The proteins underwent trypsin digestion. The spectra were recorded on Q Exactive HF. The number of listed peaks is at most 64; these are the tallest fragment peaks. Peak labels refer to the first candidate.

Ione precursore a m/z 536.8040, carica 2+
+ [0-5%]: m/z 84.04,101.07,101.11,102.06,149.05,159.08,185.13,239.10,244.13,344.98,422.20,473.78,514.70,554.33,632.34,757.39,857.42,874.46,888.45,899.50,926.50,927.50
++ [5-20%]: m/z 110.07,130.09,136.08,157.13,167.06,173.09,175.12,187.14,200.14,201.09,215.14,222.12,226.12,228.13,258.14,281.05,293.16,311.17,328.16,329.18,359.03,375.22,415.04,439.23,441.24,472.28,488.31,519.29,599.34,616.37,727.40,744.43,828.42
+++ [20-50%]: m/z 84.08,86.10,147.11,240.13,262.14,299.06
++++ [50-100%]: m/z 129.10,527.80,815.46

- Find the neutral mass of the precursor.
  1071.593 Da, which is the difference m/z − 1.00728 multiplied by 2.

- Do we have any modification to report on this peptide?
  No reportable modification.

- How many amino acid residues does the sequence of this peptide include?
  The peptide is 9 residues long.

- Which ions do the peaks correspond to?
  E-H2O immonium: 84.04
K-NH3 immonium: 84.08
L/I immonium: 86.10
Q immonium: 101.07
K immonium: 101.11
a1: 102.06
y1-H2O: 129.10
y1-NH3: 130.09
y1: 147.11
internal KA: 200.14
b2-H2O: 240.13
y2-H2O: 244.13
b2: 258.14
y2: 262.14
b3-H2O: 311.17
internal AQQ: 328.16
b3: 329.18
y3: 375.22
b4-H2O: 439.23
internal AQQL: 441.24
y8 2+: 472.28
y4: 488.31
parent-H2O 2+: 527.80
y5-NH3: 599.34
y5: 616.37
y6-NH3: 727.40
y6: 744.43
y7: 815.46
b8: 926.50

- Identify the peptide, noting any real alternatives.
  EKAQQLLDK
Confidence: 0.99

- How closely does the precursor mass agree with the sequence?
  Calculated m/z: 536.8035; error: +1.0 ppm.

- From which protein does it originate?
  Spectrin beta chain (A0A7M7QIP2), residues 1260 to 1268; it is shared, with other genes numbering 8.

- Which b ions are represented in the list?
  b2, b3 and b8.

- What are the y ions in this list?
  y1, y2, y3, y4, y5, y6, y7 and y8.